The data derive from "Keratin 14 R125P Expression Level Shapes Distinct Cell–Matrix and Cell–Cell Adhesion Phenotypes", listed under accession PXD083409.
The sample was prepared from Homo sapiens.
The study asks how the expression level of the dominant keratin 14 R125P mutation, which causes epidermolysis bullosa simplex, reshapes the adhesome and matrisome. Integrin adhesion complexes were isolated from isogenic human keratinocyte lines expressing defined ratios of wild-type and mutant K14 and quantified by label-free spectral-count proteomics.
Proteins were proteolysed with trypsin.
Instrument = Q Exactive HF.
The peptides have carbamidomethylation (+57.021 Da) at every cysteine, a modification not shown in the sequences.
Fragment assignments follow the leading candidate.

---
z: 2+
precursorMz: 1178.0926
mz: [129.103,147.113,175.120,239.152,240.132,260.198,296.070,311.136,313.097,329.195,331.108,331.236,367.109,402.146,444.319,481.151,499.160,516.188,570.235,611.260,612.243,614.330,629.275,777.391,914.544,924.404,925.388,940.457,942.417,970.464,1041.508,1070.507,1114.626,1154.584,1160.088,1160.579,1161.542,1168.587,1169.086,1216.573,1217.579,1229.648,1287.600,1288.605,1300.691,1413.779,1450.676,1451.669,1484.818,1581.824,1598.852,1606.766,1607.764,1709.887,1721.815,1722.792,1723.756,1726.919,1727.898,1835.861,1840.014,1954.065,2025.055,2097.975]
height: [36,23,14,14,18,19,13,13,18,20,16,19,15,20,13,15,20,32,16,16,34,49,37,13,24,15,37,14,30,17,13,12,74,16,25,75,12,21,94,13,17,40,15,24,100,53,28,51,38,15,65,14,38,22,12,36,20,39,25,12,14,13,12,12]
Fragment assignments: 147.113 is y1 +K; 260.198 is y2 +L; 331.236 is y3 +A; 444.319 is y4 +L; 914.544 is y8; 1114.626 is y10 +AE; 1229.648 is y11 +D; 1300.691 is y12 +A; 1413.779 is y13 +I; 1484.818 is y14 +A; 1598.852 is y15 +N; 1726.919 is y16 +Q; 1840.014 is y17 +L; 1954.065 is y18 +N; 2025.055 is y19 +A; 331.108 is b2 +(+42.01)-QC; 402.146 is b3 +A; 516.188 is b4 +N; 629.275 is b5 +L; 942.417 is b8 +QNA; 129.103 is y1-H2O; 1581.824 is y15-NH3; 1709.887 is y16-NH3; 313.097 is b2-H2O; 499.160 is b4-NH3; 611.260 is b5-H2O; 612.243 is b5-NH3; 924.404 is b8-H2O; 925.388 is b8-NH3; 1169.086 is p-H2O++
Best hit: (+42.01)-QCANLQNAIADAEQRGELALK
Confidence: 65%
Also possible: other - 35%
Precursor neutral mass: 2354.171 Da